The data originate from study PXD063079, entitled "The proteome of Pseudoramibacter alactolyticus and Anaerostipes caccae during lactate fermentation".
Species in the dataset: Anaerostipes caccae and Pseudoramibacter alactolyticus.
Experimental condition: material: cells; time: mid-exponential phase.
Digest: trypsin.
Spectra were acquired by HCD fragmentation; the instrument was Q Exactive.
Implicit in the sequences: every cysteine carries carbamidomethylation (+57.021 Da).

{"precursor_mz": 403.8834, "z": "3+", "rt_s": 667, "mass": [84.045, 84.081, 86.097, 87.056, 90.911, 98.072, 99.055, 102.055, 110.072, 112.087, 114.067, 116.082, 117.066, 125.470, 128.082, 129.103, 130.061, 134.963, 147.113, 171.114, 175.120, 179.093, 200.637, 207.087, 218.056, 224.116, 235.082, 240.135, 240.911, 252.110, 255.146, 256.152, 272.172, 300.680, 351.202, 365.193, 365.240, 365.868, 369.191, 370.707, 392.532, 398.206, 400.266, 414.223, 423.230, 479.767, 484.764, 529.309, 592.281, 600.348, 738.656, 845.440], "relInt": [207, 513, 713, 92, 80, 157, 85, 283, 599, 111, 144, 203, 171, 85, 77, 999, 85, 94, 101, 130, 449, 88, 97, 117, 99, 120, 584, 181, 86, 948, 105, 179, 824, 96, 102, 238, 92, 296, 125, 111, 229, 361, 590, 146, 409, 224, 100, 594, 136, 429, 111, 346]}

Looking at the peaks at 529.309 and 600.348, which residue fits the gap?
Measured gap 71.039 versus residue mass 71.037: a match to alanine (A).

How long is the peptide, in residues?
Residues: 11.

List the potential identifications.
NHISGTAEKPR 99%

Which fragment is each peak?
175.120 y1
272.172 y2
400.266 y3
200.637 y3^2+
529.309 y4
600.348 y5
300.680 y5^2+
351.202 y6^2+
845.440 y8
423.230 y8^2+
479.767 y9^2+
365.868 y10^3+
252.110 b2
365.193 b3
255.146 y2-NH3
256.152 y4-H2O^2+
370.707 y7-H2O^2+
414.223 y8-H2O^2+
235.082 b2-NH3
592.281 b6-H2O
87.056 a1
224.116 a2
398.206 prec-NH3^3+
84.045 immonium E-H2O
84.081 immonium K-NH3
86.097 immonium L/I
102.055 immonium E
110.072 immonium H
112.087 immonium R-NH3